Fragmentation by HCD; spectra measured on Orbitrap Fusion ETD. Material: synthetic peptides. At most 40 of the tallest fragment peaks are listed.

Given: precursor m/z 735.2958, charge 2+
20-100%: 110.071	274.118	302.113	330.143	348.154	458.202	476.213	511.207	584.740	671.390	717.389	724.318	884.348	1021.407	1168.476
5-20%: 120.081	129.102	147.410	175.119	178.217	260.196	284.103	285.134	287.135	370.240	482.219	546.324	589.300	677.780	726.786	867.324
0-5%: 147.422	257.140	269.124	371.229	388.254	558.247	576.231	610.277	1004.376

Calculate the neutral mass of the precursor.
Applying (m/z − 1.00728) × 2 yields 1468.577 Da.

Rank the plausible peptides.
DWFHC(cam)NQC(cam)FR, secure, 99%

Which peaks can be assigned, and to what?
175.119: y1; 482.219: y3; 610.277: y4; 724.318: y5; 884.348: y6; 1021.407: y7; 511.207: y7 2+; 1168.476: y8; 584.740: y8 2+; 677.780: y9 2+; 302.113: b2; 867.324: y6-NH3; 1004.376: y7-NH3; 576.231: y8-NH3 2+; 284.103: b2-H2O; 274.118: a2; 726.786: parent-NH3 2+; 257.140: internal-FH-CO; 285.134: internal-FH; 110.071: imm H; 120.081: imm F

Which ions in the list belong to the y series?
y1, y3, y4, y5, y6, y7, y8 and y9.

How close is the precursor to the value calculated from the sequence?
The mass error is +0.4 ppm, as the calculated m/z is 735.2955.